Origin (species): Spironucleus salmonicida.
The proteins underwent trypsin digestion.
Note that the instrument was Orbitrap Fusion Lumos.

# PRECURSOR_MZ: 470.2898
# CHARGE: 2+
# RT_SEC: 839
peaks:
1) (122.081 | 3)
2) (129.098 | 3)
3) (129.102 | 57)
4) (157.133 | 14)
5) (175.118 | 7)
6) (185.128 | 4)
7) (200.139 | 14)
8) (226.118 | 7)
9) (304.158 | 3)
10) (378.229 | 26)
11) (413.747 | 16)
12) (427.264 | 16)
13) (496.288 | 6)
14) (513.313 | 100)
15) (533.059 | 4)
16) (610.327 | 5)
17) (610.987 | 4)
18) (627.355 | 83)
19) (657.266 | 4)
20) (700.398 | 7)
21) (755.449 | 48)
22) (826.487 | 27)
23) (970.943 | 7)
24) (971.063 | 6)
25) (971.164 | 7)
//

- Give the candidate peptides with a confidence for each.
  IAKNPQIR
Conf.: 0.99

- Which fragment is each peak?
  175.118  y1
513.313  y4
627.355  y5
755.449  y6
378.229  y6^2
826.487  y7
413.747  y7^2
185.128  b2
427.264  b4
496.288  y4-17
610.327  y5-17
157.133  a2
200.139  int. AK
226.118  int. PQ

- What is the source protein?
  Uncharacterized protein (SS50377_11534, V6LUT2), residues 135 to 142.